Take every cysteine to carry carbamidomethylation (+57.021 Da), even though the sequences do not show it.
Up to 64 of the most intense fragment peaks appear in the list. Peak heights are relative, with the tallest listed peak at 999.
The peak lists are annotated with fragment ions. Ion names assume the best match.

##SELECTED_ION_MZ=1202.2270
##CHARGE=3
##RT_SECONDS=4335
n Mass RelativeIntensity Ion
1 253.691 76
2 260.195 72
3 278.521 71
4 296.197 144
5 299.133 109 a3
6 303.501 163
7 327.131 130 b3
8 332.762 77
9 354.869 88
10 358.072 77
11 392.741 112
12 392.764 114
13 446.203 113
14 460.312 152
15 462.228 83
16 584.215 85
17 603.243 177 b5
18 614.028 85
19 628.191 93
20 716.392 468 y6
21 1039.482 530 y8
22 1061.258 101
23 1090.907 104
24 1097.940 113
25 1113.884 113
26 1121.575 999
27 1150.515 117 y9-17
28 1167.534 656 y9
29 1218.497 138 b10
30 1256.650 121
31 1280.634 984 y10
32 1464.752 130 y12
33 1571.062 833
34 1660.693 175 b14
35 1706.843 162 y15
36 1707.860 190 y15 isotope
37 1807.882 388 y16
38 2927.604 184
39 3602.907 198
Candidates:
* [-17.0265]-QQSFESYLHDVDLDHTGANAIIQCYPLTTER (very likely)
PTMs: cyclisation to pyroglutamate on the N-terminus
Monoisotopic mass: 3603.6576 Da
Explained intensity: 50%
Cleavages seen: 11 of 30
Protein match: LTD domain-containing protein (A0A5K4FB57)
Residues: 431-461
Precursor neutral mass: 3603.659 Da
Order not fixed by the main ion series: Q1-S3, F4-E5, S6-D10, V11-D14, G17-N19, A20-I21, C24-Y25, P26-R31

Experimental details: This one is from Schistosoma mansoni. Conditions of this sample: material: esophageal fragment; time: adult, 45 days after mouse infection. Protein cleavage by trypsin.